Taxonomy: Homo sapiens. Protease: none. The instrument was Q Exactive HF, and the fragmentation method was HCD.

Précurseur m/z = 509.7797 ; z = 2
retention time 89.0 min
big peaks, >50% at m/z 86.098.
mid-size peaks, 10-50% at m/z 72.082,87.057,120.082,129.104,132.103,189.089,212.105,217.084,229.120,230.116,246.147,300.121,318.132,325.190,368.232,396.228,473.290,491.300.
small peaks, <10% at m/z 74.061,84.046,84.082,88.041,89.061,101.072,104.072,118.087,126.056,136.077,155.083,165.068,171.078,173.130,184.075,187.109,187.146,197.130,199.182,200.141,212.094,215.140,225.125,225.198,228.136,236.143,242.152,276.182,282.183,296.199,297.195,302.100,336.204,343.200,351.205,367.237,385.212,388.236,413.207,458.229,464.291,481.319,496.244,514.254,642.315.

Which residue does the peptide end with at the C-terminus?
L/I (leucine or isoleucine).

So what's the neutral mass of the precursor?
In daltons, 1017.545, from (m/z − 1.00728) × 2.

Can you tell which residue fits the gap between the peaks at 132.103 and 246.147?
The difference is 114.044, which corresponds to asparagine (N), residue mass 114.043.

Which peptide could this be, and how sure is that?
SETITQLNL, 99%

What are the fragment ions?
y1 = 132.103, y2 = 246.147, b2 = 217.084, b3 = 318.132, y2-18 = 228.136, y2-17 = 229.120, b3-18 = 300.121, b4-18 = 413.207, b5-18 = 514.254, b6-18 = 642.315, a2 = 189.089, int ITQ-18 = 325.190, int ITQ = 343.200, T immonium = 74.061, E-18 immonium = 84.046, L/I immonium = 86.098, N immonium = 87.057, Q immonium = 101.072

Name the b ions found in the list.
b2 and b3.